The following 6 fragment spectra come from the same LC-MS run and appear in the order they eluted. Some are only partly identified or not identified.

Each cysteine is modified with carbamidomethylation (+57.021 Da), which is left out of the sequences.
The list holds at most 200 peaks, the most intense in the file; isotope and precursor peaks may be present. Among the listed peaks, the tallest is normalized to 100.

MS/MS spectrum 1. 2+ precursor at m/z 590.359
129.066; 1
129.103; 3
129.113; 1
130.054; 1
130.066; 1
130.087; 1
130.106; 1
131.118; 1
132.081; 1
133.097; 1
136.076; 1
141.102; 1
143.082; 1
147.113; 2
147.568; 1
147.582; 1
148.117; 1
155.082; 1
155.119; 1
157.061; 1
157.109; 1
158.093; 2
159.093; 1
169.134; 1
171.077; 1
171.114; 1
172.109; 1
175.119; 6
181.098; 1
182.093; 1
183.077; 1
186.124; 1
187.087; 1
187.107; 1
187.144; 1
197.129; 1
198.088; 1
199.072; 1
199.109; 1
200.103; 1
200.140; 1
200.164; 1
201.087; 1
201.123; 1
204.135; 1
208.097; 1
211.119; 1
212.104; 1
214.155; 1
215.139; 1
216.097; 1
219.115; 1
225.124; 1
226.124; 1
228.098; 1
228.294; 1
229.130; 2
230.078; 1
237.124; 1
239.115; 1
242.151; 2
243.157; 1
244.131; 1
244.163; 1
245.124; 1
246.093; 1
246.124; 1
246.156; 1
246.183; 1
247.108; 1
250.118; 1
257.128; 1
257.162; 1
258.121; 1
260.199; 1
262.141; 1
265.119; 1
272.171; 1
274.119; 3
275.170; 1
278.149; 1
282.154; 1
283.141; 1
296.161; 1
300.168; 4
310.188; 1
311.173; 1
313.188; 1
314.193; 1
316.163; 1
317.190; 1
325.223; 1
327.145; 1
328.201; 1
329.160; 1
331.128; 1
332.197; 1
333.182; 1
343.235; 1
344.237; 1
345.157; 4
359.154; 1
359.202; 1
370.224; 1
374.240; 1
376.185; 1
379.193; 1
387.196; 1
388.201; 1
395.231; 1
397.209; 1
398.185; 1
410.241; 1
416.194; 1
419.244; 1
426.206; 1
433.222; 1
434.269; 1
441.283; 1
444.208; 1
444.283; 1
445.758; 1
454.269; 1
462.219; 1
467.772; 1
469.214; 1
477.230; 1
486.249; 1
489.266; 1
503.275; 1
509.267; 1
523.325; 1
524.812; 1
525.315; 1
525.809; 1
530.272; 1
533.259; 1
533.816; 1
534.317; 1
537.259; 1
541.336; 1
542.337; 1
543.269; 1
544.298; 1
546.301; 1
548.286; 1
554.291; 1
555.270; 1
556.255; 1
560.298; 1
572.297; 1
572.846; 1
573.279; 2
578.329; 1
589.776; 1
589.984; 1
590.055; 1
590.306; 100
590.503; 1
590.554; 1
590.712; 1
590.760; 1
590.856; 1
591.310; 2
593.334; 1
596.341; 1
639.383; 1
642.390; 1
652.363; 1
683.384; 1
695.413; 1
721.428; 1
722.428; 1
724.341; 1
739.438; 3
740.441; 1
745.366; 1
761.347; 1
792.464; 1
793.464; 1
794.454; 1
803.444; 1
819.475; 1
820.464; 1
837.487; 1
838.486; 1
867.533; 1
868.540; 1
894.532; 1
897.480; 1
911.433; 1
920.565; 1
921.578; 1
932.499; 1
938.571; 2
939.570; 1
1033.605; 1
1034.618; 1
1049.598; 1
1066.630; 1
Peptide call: LQAKPTPTPVK, 0.75
Peak identities:
  147.11 y1
  246.18 y2
  343.24 y3
  444.28 y4
  541.34 y5
  642.39 y6
  739.44 y7
  370.22 y7(2+)
  867.53 y8
  434.27 y8(2+)
  938.57 y9
  1066.63 y10
  533.82 y10(2+)
  242.15 b2
  313.19 b3
  441.28 b4
  639.38 b6
  837.49 b8
  419.24 b8(2+)
  467.77 b9(2+)
  1033.61 b10
  129.10 y1-18
  130.09 y1-17
  325.22 y3-18
  523.33 y5-18
  721.43 y7-18
  920.57 y9-18
  1049.60 y10-17
  524.81 y10-18(2+)
  225.12 b2-17
  296.16 b3-17
  819.48 b8-18
  820.46 b8-17
  410.24 b8-18(2+)
  214.16 a2
  328.20 QAK internal
  395.23 PTPV internal
  397.21 PTPT internal
  593.33 PTPTPV internal
  148.12 y1 isotope
  314.19 b3 isotope
  344.24 y3 isotope
  534.32 y10(2+) isotope
  542.34 y5 isotope
  722.43 y7-18 isotope
  740.44 y7 isotope
  838.49 b8 isotope
  868.54 y8 isotope
  939.57 y9 isotope

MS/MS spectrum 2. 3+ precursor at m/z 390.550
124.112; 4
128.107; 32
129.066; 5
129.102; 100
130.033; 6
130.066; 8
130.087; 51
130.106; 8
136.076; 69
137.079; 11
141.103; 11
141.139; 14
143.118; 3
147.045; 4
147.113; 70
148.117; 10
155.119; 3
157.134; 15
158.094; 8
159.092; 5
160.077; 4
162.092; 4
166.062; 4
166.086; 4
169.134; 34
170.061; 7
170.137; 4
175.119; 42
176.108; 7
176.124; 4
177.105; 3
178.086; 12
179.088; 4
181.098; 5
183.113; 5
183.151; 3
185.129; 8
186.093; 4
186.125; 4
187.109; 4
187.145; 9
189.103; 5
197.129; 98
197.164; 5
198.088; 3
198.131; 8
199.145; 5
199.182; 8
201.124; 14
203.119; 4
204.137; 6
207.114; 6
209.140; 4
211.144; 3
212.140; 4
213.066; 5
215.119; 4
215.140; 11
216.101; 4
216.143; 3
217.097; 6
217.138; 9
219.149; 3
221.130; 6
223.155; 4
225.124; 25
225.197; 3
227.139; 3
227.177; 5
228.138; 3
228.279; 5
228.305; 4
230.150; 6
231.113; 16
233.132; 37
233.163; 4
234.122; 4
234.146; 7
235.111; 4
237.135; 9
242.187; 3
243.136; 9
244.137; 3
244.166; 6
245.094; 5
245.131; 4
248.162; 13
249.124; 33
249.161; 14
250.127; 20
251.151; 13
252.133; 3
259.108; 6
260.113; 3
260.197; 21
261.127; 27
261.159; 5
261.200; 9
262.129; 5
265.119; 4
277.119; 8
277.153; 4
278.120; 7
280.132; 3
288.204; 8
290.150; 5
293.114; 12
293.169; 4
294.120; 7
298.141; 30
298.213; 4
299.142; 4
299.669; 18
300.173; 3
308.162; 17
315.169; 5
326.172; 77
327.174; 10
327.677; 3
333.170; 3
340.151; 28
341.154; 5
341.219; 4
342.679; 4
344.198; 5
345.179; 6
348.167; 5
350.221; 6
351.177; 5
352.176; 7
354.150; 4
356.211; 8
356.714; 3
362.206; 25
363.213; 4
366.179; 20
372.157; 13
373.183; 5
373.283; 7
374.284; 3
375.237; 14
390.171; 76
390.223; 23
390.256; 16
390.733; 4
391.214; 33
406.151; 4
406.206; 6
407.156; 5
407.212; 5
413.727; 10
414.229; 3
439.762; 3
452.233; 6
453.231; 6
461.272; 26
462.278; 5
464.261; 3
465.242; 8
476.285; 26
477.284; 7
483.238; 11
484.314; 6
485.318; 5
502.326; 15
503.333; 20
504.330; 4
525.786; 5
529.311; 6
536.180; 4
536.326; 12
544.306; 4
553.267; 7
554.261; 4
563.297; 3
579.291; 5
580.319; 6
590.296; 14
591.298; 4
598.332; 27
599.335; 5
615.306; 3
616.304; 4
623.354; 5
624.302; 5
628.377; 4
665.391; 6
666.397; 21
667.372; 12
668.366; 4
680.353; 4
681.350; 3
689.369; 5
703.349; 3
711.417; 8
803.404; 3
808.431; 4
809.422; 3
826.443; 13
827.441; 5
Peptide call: FT[-18.0106]LDLHVNTK, 0.65; else FTLD[-18.0106]LHVNTK, 0.05
Localization is not certain.
Peak identities (top candidate):
  147.11 y1
  248.16 y2
  362.21 y3
  461.27 y4
  598.33 y5
  299.67 y5(2+)
  711.42 y6
  356.21 y6(2+)
  826.44 y7
  413.73 y7(2+)
  231.11 b2
  344.20 b3
  808.43 b7
  129.10 y1-18
  130.09 y1-17
  230.15 y2-18
  345.18 y3-17
  580.32 y5-18
  809.42 y7-17
  453.23 b8-17(2+)
  203.12 a2
  148.12 y1 isotope
  300.17 y5(2+) isotope
  356.71 y6(2+) isotope
  363.21 y3 isotope
  414.23 y7(2+) isotope
  462.28 y4 isotope
  599.34 y5 isotope
  827.44 y7 isotope

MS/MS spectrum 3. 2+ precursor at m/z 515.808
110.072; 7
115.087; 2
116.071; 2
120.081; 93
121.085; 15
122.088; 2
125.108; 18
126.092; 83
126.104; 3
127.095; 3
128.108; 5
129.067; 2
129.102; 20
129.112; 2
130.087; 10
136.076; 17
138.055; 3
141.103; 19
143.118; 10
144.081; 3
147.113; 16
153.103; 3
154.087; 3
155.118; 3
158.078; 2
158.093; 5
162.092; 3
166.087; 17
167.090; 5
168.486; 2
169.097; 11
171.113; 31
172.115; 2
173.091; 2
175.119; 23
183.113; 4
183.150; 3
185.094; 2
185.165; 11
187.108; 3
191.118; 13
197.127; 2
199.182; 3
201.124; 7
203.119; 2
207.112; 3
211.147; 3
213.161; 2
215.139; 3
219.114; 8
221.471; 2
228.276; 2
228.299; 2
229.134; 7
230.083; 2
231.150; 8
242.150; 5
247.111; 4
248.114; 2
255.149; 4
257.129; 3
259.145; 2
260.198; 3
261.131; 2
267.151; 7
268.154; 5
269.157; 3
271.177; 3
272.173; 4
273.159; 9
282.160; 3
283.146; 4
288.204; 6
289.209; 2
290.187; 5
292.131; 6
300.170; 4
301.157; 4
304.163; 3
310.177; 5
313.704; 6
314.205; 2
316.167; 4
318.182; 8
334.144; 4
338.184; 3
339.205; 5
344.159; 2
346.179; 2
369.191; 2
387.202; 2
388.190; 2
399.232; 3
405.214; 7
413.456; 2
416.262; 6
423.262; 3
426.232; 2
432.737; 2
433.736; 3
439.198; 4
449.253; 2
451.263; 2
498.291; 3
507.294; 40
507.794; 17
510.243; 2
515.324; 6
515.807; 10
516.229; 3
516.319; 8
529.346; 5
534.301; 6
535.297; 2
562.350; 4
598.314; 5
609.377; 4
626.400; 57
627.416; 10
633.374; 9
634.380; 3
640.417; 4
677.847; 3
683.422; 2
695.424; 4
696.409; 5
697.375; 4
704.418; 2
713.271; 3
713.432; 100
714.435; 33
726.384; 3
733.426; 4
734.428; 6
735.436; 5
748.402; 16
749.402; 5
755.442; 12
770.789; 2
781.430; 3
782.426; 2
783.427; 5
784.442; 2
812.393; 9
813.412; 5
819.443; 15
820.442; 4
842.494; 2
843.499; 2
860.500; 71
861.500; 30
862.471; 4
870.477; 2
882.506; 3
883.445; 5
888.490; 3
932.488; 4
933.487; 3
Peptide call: [+42.0106]-KFSPIQLR, 0.90
Peak identities:
  175.12 y1
  288.20 y2
  416.26 y3
  529.35 y4
  626.40 y5
  313.70 y5(2+)
  713.43 y6
  860.50 y7
  171.11 b1
  318.18 b2
  405.21 b3
  158.09 y1-17
  271.18 y2-17
  399.23 y3-17
  609.38 y5-17
  695.42 y6-18
  696.41 y6-17
  842.49 y7-18
  300.17 b2-18
  301.16 b2-17
  387.20 b3-18
  388.19 b3-17
  726.38 b6-17
  143.12 a1
  290.19 a2
  507.29 precursor-17(2+)
  515.81 precursor(2+)
  185.09 SP internal
  242.15 IQ internal
  339.21 PIQ internal
  120.08 immonium F
  121.09 immonium F isotope
  122.09 immonium F 2nd isotope
  172.12 b1 isotope
  289.21 y2 isotope
  314.21 y5(2+) isotope
  507.79 precursor-17(2+) isotope
  714.44 y6 isotope
  843.50 y7-18 isotope
  861.50 y7 isotope

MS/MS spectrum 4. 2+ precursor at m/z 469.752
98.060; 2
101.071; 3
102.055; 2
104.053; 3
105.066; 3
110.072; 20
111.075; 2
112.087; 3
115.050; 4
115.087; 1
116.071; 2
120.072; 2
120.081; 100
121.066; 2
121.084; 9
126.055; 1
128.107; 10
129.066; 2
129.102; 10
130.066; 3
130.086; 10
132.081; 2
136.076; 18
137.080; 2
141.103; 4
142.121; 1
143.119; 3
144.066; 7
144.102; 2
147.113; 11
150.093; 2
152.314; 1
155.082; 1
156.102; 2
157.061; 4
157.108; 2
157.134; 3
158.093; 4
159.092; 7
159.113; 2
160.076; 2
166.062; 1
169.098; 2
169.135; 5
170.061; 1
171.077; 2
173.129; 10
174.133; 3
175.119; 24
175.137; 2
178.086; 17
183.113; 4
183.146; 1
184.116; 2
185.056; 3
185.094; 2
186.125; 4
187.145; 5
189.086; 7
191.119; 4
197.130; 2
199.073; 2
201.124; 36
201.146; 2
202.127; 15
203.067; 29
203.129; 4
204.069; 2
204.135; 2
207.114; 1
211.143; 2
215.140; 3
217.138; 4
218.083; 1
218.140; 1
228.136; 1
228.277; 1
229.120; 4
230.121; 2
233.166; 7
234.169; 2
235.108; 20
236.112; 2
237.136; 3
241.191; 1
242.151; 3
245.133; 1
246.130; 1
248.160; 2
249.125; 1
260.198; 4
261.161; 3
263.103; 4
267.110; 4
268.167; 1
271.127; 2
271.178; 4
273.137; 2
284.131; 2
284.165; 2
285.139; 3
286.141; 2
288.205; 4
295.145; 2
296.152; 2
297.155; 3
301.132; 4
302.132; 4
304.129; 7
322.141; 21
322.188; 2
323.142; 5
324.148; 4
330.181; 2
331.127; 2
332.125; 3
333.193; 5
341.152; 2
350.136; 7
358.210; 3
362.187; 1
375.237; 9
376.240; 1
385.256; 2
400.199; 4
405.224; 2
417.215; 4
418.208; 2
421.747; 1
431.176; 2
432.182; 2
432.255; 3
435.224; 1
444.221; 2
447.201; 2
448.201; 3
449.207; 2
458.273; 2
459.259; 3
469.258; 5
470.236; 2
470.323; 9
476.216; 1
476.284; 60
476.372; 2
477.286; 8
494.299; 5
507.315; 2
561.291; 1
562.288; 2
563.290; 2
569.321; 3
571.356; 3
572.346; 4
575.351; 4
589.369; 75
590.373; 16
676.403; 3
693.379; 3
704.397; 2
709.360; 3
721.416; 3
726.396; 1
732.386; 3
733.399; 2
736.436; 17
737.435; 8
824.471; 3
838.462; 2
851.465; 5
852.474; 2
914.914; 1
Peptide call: SN[+0.9840]FITSIR, 0.99
Peak identities:
  175.12 y1
  288.21 y2
  375.24 y3
  476.28 y4
  589.37 y5
  736.44 y6
  851.47 y7
  203.07 b2
  350.14 b3
  157.11 y1-18
  158.09 y1-17
  271.18 y2-17
  358.21 y3-17
  458.27 y4-18
  459.26 y4-17
  571.36 y5-18
  572.35 y5-17
  185.06 b2-18
  332.13 b3-18
  322.14 a3
  171.08 TS-18 internal
  173.13 SI-28 internal
  183.11 SI-18 internal
  187.15 IT-28 internal
  189.09 TS internal
  197.13 IT-18 internal
  201.12 SI internal
  215.14 IT internal
  233.17 FI-28 internal
  235.11 N[+0.9840]F-28 internal
  261.16 FI internal
  263.10 N[+0.9840]F internal
  112.09 immonium R-17
  120.08 immonium F
  121.08 immonium F isotope
  174.13 SI-28 internal isotope
  204.07 b2 isotope
  234.17 FI-28 internal isotope
  236.11 N[+0.9840]F-28 internal isotope
  323.14 a3 isotope
  376.24 y3 isotope
  477.29 y4 isotope
  590.37 y5 isotope
  737.44 y6 isotope
  852.47 y7 isotope

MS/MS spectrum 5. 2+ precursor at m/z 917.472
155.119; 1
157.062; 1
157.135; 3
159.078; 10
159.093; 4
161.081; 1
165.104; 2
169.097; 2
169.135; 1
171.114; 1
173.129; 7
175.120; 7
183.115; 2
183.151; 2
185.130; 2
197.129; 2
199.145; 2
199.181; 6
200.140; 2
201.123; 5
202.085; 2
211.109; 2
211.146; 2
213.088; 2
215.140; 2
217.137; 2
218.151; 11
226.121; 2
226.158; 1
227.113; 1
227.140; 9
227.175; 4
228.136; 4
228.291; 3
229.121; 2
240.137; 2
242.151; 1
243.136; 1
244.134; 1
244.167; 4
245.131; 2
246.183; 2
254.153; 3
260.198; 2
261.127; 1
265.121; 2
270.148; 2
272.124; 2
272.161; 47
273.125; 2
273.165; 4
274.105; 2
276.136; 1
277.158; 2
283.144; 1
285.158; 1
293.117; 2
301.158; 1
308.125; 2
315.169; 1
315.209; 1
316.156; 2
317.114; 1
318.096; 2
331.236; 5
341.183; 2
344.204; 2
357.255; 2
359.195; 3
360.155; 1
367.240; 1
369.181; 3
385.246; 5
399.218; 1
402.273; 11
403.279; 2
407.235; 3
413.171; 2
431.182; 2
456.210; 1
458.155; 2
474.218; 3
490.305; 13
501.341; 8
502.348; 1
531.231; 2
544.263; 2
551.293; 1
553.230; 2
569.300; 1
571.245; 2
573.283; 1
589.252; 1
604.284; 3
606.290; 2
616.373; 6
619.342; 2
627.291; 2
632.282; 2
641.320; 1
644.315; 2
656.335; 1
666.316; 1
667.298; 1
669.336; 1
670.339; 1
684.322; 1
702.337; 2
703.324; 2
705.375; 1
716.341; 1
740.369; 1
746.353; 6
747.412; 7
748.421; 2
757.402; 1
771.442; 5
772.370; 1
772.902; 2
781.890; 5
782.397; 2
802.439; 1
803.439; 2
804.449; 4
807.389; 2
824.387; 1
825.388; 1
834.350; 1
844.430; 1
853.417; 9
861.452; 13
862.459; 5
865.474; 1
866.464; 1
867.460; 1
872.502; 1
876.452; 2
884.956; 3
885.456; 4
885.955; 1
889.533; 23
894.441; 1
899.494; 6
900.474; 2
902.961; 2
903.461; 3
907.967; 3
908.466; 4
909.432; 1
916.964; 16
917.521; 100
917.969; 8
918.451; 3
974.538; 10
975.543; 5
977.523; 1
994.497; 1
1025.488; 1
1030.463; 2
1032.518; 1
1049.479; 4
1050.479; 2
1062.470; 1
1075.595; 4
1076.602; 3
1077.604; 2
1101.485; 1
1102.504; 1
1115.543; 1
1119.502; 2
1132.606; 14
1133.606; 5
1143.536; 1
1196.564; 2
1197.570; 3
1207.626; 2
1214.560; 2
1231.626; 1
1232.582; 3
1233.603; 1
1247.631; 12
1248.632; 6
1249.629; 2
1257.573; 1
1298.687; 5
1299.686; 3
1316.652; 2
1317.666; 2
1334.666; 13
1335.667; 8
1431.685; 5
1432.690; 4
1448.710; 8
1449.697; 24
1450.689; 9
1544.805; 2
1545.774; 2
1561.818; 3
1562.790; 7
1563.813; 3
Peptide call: SAILN[+0.9840]SDGTLNMDVALAK, 0.95
Peak identities:
  218.15 y2
  331.24 y3
  402.27 y4
  501.34 y5
  616.37 y6
  747.41 y7
  861.45 y8
  974.54 y9
  1075.60 y10
  1132.61 y11
  1247.63 y12
  1334.67 y13
  1449.70 y14
  1562.79 y15
  781.89 y15(2+)
  159.08 b2
  272.16 b3
  385.25 b4
  702.34 b7
  200.14 y2-18
  201.12 y2-17
  844.43 y8-17
  1316.65 y13-18
  1431.69 y14-18
  716.34 y14-18(2+)
  254.15 b3-18
  367.24 b4-18
  569.30 b6-18
  684.32 b7-18
  244.17 a3
  908.47 precursor-18(2+)
  157.14 AI-28 internal
  171.11 VA internal
  185.13 AI internal
  197.13 TL-18 internal
  199.18 IL-28 internal
  215.14 TL internal
  227.18 IL internal
  228.14 LN internal
  229.12 LN[+0.9840] internal
  274.11 DGT internal
  318.10 N[+0.9840]SD internal
  431.18 LN[+0.9840]SD internal
  273.17 b3 isotope
  403.28 y4 isotope
  502.35 y5 isotope
  748.42 y7 isotope
  782.40 y15(2+) isotope
  862.46 y8 isotope
  975.54 y9 isotope
  1076.60 y10 isotope
  1077.60 y10 2nd isotope
  1133.61 y11 isotope
  1248.63 y12 isotope
  1249.63 y12 2nd isotope
  1317.67 y13-18 isotope
  1335.67 y13 isotope
  1432.69 y14-18 isotope
  1450.69 y14 isotope

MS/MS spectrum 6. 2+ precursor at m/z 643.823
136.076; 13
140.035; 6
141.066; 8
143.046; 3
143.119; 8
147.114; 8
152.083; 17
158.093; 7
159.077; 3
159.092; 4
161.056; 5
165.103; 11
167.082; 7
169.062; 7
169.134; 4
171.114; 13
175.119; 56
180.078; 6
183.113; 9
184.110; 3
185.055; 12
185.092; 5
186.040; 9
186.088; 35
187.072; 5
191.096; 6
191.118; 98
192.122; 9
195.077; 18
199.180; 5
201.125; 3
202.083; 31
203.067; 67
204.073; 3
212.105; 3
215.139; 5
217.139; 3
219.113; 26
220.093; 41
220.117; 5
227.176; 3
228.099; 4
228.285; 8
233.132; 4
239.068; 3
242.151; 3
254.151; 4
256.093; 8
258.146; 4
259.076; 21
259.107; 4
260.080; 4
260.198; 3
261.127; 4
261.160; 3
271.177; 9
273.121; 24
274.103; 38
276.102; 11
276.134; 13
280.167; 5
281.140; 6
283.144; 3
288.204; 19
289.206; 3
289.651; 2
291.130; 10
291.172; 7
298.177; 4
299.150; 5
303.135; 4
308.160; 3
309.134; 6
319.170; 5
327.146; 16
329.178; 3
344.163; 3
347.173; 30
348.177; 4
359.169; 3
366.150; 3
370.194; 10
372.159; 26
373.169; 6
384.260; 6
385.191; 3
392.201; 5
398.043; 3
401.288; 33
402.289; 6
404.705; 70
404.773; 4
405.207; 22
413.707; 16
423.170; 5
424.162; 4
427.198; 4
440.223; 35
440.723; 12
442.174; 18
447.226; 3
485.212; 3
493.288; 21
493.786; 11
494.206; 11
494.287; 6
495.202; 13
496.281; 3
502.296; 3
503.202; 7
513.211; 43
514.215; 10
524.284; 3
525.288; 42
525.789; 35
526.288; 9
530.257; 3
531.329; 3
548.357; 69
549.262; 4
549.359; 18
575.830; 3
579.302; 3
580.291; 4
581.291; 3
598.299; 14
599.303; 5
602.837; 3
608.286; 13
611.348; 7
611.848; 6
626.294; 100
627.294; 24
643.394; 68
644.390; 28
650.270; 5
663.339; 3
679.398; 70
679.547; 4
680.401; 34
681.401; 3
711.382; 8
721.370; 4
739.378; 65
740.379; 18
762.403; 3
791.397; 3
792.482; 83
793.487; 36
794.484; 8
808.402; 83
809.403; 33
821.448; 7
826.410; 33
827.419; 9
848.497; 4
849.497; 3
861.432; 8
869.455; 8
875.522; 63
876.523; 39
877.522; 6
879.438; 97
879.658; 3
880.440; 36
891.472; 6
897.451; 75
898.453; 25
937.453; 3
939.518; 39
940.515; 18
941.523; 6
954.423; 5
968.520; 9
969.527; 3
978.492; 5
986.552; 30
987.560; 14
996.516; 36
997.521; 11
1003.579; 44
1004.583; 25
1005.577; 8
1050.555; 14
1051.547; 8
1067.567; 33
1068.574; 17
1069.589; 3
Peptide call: [+42.0106]-HFDALLSAVANS, 0.85
Peak identities:
  220.09 y2
  291.13 y3
  180.08 b1
  327.15 b2
  442.17 b3
  513.21 b4
  626.29 b5
  739.38 b6
  370.19 b6(2+)
  826.41 b7
  413.71 b7(2+)
  897.45 b8
  996.52 b9
  202.08 y2-18
  203.07 y2-17
  273.12 y3-18
  274.10 y3-17
  373.17 y4-17
  530.26 y6-18
  309.13 b2-18
  424.16 b3-18
  495.20 b4-18
  608.29 b5-18
  721.37 b6-18
  808.40 b7-18
  404.71 b7-18(2+)
  879.44 b8-18
  440.22 b8-18(2+)
  152.08 a1
  299.15 a2
  485.21 a4
  598.30 a5
  711.38 a6
  869.46 a8
  968.52 a9
  141.07 SA-18 internal
  143.12 AV-28 internal
  158.09 AN-28 internal
  159.08 SA internal
  171.11 AV internal
  183.11 LS-18 internal
  186.09 AN internal
  187.07 DA internal
  199.18 LL-28 internal
  201.13 LS internal
  227.18 LL internal
  242.15 AVA internal
  258.15 SAV internal
  447.23 FDAL internal
  405.21 b7-18(2+) isotope
  440.72 b8-18(2+) isotope
  514.22 b4 isotope
  599.30 a5 isotope
  627.29 b5 isotope
  740.38 b6 isotope
  809.40 b7-18 isotope
  827.42 b7 isotope
  880.44 b8-18 isotope
  898.45 b8 isotope
  969.53 a9 isotope
  997.52 b9 isotope

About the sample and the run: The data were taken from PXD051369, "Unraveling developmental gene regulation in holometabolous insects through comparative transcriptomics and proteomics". The biological material was derived from Bombyx mori. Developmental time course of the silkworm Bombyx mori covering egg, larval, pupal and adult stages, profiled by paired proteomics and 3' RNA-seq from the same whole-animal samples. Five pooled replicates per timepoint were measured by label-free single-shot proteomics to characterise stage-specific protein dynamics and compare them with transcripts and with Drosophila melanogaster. Conditions of this sample: material: whole animal; time: pupa, day 3 post-pupation; stage: pupa. Digestion protease: trypsin. Fragment spectra were generated by HCD and measured on Orbitrap Exploris 480.